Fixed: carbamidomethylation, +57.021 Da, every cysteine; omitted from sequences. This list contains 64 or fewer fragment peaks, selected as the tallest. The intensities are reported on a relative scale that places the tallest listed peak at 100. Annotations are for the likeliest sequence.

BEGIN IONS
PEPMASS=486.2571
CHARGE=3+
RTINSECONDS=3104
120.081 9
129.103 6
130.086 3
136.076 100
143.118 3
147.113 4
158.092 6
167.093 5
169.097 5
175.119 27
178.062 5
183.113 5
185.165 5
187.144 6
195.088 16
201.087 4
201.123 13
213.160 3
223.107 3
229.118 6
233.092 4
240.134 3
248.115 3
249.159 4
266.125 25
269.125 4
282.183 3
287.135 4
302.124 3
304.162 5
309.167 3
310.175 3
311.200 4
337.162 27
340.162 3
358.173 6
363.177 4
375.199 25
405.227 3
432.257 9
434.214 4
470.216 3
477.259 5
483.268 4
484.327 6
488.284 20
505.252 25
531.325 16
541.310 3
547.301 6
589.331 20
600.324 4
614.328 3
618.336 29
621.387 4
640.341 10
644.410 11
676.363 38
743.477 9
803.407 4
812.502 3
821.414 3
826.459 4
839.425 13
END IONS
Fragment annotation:
175.119 y1
304.162 y2
375.199 y3
488.284 y4
589.331 y5
676.363 y6
839.425 y7
195.088 b2
266.125 b3
337.162 b4
434.214 b5
505.252 b6
618.336 b7
158.092 y1-NH3
287.135 y2-NH3
358.173 y3-NH3
821.414 y7-H2O
248.115 b3-H2O
600.324 b7-H2O
167.093 a2
309.167 a4
477.259 a6
169.097 int(AP)
201.087 int(AE)
240.134 int(AAP)
282.183 int(PAL)
136.076 Imm-Y
Top candidate: GHAAPALYSTLAER (99%)
Chemical formula: C64H101N19O20
Matched intensity: 69%
Bond coverage: 12 of 13
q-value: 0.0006

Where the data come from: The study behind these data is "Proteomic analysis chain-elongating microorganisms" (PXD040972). Experimental condition: organism: Clostridium kluyveri-dominated enrichment culture; material: cell pellet; medium: mineral medium. Enzyme: trypsin. Peptides were fragmented with HCD and the spectra were recorded on Q Exactive.